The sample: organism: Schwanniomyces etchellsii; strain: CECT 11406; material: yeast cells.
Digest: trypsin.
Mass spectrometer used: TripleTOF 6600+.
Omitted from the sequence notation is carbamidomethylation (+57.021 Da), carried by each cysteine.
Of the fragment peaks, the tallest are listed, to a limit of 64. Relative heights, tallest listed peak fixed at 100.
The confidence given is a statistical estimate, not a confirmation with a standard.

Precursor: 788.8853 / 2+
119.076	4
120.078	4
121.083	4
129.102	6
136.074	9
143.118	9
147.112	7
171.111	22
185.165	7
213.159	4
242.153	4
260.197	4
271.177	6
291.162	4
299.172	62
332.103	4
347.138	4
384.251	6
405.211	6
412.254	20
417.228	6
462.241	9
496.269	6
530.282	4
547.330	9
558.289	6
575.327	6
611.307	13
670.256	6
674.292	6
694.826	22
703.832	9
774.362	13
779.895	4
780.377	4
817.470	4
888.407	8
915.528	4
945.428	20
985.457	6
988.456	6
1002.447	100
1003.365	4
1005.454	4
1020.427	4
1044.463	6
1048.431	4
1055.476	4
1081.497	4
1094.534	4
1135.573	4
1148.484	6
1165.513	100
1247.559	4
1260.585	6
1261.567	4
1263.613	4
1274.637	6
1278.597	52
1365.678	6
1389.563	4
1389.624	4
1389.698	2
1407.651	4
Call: GIQLYGGNYDSYVK
Conf.: near certain
Mods: none
Elemental formula: C72H105N17O23
Monoisotopic mass: 1575.7569 Da
Mass error: -0.6 ppm
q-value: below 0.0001
Observed mass: 1575.756 Da
Labelled peaks: {"y1 +K": 147.112, "y4 +SYV": 496.269, "y5 +D": 611.307, "y6 +Y": 774.362, "y7 +N": 888.407, "y8 +G": 945.428, "y9 +G": 1002.447, "y10 +Y": 1165.513, "y11 +L": 1278.597, "y12(2+) +Q": 703.832, "b2 +GI": 171.111, "b3 +Q": 299.172, "b4 +L": 412.254, "b5 +Y": 575.327, "b10": 1081.497, "y1-18": 129.102, "y10-17": 1148.484, "y11-18": 1260.585, "y11-17": 1261.567, "y12-17": 1389.624, "y12-18(2+)": 694.826, "b5-17": 558.289, "a2": 143.118, "a3": 271.177, "p-17(2+)": 780.377, "internal-QLY": 405.211, "Y immonium": 136.074}